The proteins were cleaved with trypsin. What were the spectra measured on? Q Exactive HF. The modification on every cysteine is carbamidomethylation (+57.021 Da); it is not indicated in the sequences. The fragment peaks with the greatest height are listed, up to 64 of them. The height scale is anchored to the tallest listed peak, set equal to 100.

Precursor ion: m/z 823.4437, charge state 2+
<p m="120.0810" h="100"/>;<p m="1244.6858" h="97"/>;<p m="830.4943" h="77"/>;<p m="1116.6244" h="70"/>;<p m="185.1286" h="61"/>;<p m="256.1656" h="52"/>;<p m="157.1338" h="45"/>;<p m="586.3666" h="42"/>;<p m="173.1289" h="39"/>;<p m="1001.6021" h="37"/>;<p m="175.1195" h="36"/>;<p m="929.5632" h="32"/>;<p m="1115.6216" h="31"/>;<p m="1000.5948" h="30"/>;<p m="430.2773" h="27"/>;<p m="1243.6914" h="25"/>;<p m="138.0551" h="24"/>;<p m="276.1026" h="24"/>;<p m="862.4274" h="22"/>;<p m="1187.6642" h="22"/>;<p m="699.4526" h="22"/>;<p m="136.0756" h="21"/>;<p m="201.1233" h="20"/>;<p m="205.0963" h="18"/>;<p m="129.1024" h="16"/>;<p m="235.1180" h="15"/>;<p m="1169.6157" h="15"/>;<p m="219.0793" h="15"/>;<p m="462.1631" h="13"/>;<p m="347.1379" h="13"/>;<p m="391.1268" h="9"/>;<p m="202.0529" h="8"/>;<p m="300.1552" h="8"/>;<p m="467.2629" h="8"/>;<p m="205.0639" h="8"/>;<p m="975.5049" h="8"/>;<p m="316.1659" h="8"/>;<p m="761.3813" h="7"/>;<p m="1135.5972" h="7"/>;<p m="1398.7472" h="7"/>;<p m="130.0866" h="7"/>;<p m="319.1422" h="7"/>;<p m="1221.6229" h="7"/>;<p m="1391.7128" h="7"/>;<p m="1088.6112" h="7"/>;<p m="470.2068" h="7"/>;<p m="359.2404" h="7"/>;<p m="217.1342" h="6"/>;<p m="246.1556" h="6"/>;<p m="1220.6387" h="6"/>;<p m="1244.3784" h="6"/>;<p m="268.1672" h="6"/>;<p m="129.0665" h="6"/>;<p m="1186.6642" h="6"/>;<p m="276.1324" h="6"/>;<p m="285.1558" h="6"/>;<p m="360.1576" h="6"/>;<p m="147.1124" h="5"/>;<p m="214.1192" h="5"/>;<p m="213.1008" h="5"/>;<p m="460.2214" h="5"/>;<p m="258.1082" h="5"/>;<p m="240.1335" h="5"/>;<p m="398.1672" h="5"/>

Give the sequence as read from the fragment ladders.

The 2+ precursor at m/z 823.4437 corresponds to a neutral mass of 1644.873 Da.

The y ions, taken from the C-terminus, build up from water plus a proton (19.018):
y1 175.1195: +156.1017 = R
y2 246.1556: +71.0361 = A
y3 359.2404: +113.0848 = L/I
y4 430.2773: +71.0369 = A
y? 586.3666: +156.0893 = possibly R, or G + V (order not shown)
y? 699.4526: +113.0860 = L/I
y? 830.4943: +131.0417 = M
y? 929.5632: +99.0689 = V
y? 1000.5948: +71.0316 = A
y? 1115.6216: +115.0268 = D
y? 1186.6642: +71.0426 = A
y? 1243.6914: +57.0272 = G
Interval from the last y ion to the full peptide (MH+): 402.19 = a gap that this step does not resolve

We read the b series from the N-terminus, starting from a proton (1.007):
b2 185.1286: +184.1213 = possibly A + L/I (order not shown)
b3 256.1656: +71.0370 = A
b5 460.2214: +204.0558 = possibly G + M(+15.99) (order not shown)

Between the cleavages of b 256.1656 and y 1243.6914, by the precursor mass: 147.03 = M(+15.99)

Result: <184.1213>AM[Oxidation]GADAVML<156.0893>ALAR, incomplete where a mass is shown. I and L are not distinguished.

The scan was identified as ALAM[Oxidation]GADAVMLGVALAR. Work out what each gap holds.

AL weighs 184.121, for the gap of 184.1213.
GV weighs 156.090, for the gap of 156.0893.
The whole peptide comes to 1644.869 Da, against 1644.873 measured.

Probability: 99%
Annotation: [(129.0665, "int. GA"), (157.1338, "a2"), (175.1195, "y1"), (185.1286, "b2"), (205.0639, "int. M[Oxidation]G"), (219.0793, "int. AM[Oxidation]"), (246.1556, "y2"), (256.1656, "b3"), (258.1082, "int. ADA"), (276.1026, "int. AM[Oxidation]G"), (347.1379, "int. AM[Oxidation]GA"), (359.2404, "y3"), (391.1268, "int. M[Oxidation]GAD"), (430.2773, "y4"), (460.2214, "b5"), (467.2629, "b6-CH4SO"), (586.3666, "y6"), (699.4526, "y7"), (830.4943, "y8"), (929.5632, "y9"), (1000.5948, "y10"), (1001.6021, "y10 M+1"), (1115.6216, "y11"), (1186.6642, "y12"), (1243.6914, "y13")]